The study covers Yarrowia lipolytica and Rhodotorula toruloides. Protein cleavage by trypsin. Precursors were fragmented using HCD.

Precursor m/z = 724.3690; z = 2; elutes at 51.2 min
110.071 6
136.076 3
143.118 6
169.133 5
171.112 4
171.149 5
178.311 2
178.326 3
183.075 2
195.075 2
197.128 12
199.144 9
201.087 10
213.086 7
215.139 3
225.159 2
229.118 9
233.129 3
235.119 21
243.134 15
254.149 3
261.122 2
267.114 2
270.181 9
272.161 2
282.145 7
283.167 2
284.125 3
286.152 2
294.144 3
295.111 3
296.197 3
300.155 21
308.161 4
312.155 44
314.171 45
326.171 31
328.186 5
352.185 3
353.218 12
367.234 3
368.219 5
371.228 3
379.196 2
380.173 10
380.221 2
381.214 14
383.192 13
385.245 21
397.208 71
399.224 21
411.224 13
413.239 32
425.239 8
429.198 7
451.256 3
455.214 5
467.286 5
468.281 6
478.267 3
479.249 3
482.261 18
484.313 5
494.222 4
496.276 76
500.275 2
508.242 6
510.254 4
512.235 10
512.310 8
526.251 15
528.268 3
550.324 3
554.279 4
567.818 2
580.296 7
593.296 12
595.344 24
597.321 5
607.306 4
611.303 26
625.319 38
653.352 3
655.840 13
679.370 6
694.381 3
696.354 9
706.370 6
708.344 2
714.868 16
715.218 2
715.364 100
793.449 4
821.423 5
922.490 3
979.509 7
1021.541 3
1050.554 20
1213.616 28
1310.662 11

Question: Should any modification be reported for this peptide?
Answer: No, nothing to report.

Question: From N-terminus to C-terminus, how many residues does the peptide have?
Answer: 13 residues long.

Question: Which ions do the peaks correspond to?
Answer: 694.381 y6 | 793.449 y7 | 922.490 y8 | 979.509 y9 | 1050.554 y10 | 1213.616 y11 | 607.306 y11++ | 1310.662 y12 | 655.840 y12++ | 235.119 b2 | 526.251 b5 | 380.173 b3-H2O | 715.364 p-H2O++ | 110.071 imm(H) | 136.076 imm(Y)

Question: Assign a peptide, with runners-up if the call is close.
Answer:
1. HPYAGEVFTLGTR, probability 99%

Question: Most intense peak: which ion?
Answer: You are looking at p-H2O++ at m/z 715.364, which corresponds to the whole peptide after loss of water.

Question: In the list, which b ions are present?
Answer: b2 and b5.